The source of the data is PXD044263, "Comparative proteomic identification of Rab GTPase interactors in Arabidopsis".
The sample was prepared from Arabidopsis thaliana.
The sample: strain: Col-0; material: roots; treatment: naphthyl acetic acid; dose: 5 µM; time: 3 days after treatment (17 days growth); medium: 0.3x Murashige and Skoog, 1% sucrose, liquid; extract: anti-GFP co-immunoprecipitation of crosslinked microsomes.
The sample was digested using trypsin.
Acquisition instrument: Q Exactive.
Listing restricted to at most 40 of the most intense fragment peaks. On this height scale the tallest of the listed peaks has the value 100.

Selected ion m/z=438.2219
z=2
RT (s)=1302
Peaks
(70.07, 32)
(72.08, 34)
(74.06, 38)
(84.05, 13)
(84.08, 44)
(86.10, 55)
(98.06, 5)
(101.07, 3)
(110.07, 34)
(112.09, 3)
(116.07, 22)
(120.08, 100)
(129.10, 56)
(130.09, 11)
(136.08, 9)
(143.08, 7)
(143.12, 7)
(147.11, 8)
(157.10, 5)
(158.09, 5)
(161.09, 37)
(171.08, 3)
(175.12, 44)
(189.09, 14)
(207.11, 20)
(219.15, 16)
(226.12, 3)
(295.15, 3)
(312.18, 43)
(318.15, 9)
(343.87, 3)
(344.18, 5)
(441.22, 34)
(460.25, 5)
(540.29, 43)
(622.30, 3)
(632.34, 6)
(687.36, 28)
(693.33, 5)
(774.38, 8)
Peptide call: TSFVEHR 0.99
Mods: none
Elemental formula: C38H58N12O12
Calculated mass: 874.4297 Da
Fragment matches:
72.08 immonium V
74.06 a(1)
84.05 immonium E-H2O
110.07 immonium H
112.09 immonium R-NH3
120.08 immonium F
158.09 y(1)-NH3
161.09 a(2)
171.08 b(2)-H2O
175.12 y(1)
189.09 b(2)
295.15 y(2)-NH3
312.18 y(2)
318.15 b(3)-H2O
344.18 y(5)++
441.22 y(3)
540.29 y(4)
687.36 y(5)
774.38 y(6)